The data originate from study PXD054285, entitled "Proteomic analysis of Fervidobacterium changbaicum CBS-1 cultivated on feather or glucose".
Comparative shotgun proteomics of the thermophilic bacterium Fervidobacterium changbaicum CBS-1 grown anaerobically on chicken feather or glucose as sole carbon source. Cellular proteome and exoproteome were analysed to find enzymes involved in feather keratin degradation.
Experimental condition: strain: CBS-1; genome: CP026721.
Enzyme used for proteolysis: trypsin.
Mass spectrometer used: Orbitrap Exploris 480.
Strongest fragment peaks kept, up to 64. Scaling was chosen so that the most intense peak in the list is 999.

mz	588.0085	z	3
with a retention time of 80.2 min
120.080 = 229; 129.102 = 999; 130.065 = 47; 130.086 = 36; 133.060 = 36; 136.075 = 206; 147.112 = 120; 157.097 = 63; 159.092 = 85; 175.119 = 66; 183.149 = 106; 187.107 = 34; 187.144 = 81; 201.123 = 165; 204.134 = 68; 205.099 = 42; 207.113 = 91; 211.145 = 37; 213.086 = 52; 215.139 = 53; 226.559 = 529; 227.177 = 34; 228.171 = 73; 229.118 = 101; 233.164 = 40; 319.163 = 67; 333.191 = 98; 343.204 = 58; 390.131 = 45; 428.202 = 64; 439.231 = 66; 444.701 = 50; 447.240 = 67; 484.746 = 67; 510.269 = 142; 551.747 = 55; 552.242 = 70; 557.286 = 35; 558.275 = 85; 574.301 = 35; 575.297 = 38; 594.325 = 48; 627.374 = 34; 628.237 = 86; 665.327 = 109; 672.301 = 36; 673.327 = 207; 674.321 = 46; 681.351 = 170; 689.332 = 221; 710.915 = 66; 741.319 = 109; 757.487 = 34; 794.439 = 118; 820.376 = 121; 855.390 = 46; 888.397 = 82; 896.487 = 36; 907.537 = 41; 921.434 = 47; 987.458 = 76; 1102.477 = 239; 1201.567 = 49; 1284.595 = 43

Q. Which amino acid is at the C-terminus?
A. Lysine, written K.

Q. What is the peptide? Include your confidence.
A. {"DIIKNGLTLLSFKDGK": 0.99}

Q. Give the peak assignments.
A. imm. F = 120.080 | y1-H2O = 129.102 | y1-NH3 = 130.086 | y1 = 147.112 | y2-NH3 = 187.107 | a2 = 201.123 | y2 = 204.134 | b2 = 229.118 | y3 = 319.163 | y5 = 594.325 | y6 = 681.351 | y13++ = 710.915 | y7 = 794.439 | y8 = 907.537

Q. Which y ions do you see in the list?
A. y1, y2, y3, y5, y6, y7, y8 and y13.

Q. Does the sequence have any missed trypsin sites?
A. Missed sites: 2, after K4 and K13.

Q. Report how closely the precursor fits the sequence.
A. Calculated m/z: 588.0085; error: 0.0 ppm.